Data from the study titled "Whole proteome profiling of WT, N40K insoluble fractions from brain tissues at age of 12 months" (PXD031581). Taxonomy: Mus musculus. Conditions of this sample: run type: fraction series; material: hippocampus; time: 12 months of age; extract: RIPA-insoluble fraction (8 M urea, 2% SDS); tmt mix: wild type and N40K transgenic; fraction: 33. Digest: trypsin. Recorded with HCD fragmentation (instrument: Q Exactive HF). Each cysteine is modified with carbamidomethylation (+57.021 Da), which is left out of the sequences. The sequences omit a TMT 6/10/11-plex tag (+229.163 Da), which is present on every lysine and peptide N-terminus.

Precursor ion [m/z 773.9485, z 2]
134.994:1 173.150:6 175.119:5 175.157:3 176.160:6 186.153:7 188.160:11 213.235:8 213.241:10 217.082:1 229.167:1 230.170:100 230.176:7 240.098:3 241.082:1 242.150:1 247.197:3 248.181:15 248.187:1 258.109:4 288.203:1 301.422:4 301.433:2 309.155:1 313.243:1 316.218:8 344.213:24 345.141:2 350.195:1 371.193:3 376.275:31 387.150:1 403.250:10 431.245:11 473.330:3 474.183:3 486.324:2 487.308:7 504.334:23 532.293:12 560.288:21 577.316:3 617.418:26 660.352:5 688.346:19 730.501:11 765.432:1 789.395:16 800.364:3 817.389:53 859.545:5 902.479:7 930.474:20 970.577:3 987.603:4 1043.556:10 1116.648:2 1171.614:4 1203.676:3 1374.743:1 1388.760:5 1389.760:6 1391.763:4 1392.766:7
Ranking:
1. NSEQEILQK (confidence 0.99)
Modified residues: only the fixed ones
Theoretical neutral mass: 1545.8768 Da
Precursor mass error: +3.6 ppm
Share of listed intensity explained: 79%
Backbone bonds with an ion: 8 of 8
Protein: Neuroblastoma amplified sequence (Nbas, E9Q411)
Protein positions: 1963-1971
Species: Mus musculus
Neutral mass: 1545.882 Da
Ion assignments: 376.275 (y1), 504.334 (y2), 617.418 (y3), 730.501 (y4), 859.545 (y5), 987.603 (y6), 1116.648 (y7), 1203.676 (y8), 344.213 (b1), 431.245 (b2), 560.288 (b3), 688.346 (b4), 817.389 (b5), 930.474 (b6), 1043.556 (b7), 1171.614 (b8), 486.324 (y2-H2O), 487.308 (y2-NH3), 970.577 (y6-NH3), 800.364 (b5-NH3), 316.218 (a1), 403.250 (a2), 532.293 (a3), 660.352 (a4), 789.395 (a5), 902.479 (a6), 765.432 (precursor-NH3(2+)), 217.082 (internal-SE), 240.098 (internal-EQ-H2O), 242.150 (internal-LQ), 258.109 (internal-EQ), 345.141 (internal-SEQ), 371.193 (internal-QEI), 387.150 (internal-EQE), 474.183 (internal-SEQE), 230.170 (cleaved tag)